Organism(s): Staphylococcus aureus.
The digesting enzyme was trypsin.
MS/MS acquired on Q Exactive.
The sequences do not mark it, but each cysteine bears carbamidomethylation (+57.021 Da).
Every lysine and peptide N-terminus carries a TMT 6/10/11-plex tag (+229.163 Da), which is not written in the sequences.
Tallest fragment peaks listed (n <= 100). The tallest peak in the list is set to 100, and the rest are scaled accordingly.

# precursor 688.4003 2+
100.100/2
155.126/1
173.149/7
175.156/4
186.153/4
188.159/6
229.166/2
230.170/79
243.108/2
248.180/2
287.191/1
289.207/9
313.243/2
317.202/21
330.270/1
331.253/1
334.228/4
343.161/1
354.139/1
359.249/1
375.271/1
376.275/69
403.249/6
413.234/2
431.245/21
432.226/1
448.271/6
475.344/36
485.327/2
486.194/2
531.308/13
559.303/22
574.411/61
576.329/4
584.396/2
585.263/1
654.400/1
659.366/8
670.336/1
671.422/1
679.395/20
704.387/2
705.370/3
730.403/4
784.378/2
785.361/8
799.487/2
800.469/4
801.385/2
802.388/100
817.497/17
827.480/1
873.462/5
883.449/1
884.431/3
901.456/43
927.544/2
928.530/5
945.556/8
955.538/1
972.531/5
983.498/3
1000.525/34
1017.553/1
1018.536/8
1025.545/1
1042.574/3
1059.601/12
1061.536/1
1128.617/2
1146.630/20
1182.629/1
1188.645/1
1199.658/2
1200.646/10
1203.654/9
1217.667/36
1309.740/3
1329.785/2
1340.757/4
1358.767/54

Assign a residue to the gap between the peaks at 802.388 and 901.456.
The two peaks differ by 99.068; this matches valine (V), residue mass 99.068.

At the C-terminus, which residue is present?
Lysine, i.e. K.

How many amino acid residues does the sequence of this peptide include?
The peptide is 8 residues long.

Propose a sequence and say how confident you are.
SNQQDVVK (confident)

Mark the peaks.
y1+ 376.28, y2+ 475.34, y3+ 574.41, y5+ 817.50, y6+ 945.56, y7+ 1059.60, b1+ 317.20, b2+ 431.25, b3+ 559.30, b5+ 802.39, b6+ 901.46, b7+ 1000.53, y1-NH3+ 359.25, y4-H2O+ 671.42, y5-H2O+ 799.49, y5-NH3+ 800.47, y6-H2O+ 927.54, y6-NH3+ 928.53, y7-NH3+ 1042.57, b2-H2O+ 413.23, b4-NH3+ 670.34, b5-H2O+ 784.38, b5-NH3+ 785.36, b6-H2O+ 883.45, b6-NH3+ 884.43, b7-NH3+ 983.50, a1+ 289.21, a2+ 403.25, a3+ 531.31, a6+ 873.46, a7+ 972.53, prec-H2O++ 679.40, internal-NQ 243.11, internal-QDV 343.16, internal-NQQD 486.19, intact tag 230.17